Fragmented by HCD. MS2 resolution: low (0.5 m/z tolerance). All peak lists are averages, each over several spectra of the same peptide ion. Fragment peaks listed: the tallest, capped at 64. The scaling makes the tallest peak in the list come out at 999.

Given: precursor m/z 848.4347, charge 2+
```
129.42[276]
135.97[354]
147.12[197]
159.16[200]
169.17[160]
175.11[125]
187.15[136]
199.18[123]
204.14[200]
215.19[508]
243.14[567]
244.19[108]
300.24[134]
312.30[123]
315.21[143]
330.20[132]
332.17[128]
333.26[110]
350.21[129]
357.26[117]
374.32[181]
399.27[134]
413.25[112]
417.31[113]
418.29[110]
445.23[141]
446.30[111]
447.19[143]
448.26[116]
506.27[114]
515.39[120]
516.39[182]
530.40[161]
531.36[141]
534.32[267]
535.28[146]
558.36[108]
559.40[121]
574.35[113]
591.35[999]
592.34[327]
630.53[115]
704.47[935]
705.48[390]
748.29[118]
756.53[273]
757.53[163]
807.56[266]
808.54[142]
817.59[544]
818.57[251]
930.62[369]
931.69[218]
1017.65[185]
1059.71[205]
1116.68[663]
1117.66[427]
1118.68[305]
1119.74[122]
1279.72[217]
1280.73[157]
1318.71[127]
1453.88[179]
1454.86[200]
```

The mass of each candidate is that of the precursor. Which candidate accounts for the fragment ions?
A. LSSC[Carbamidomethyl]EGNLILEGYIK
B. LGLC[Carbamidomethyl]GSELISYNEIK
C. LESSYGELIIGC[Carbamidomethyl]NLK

Result: C, LESSYGELIIGC[Carbamidomethyl]NLK. Number of matched b and y ions: 7 for A, 1 for B and 16 for C.

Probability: 0.99
Identified fragments: 591.35 -> y5+ | 704.47 -> y6+ | 1116.68 -> y10+ | 243.14 -> b2+ | 817.59 -> y7+ | 215.19 -> a2+ | 1117.66 -> y10+ M+1 | 705.48 -> y6+ M+1 | 930.62 -> y8+ | 135.97 -> imm. Y | 592.34 -> y5+ M+1 | 534.32 -> y4+ | 818.57 -> y7+ M+1 | 931.69 -> y8+ M+1 | 1279.72 -> y11+ | 1059.71 -> y9+ | 1454.86 -> y13+ M+1 | 147.12 -> y1+ | 516.39 -> y4-H2O+ | 374.32 -> y3+ | 1453.88 -> y13+ | 530.40 -> y9++ | 1280.73 -> y11+ M+1 | 399.27 -> b4-H2O+ | 330.20 -> b3+ | 312.30 -> b3-H2O+ | 748.29 -> b7-H2O+ | 357.26 -> y3-NH3+ | 417.31 -> b4+ | 574.35 -> y5-NH3+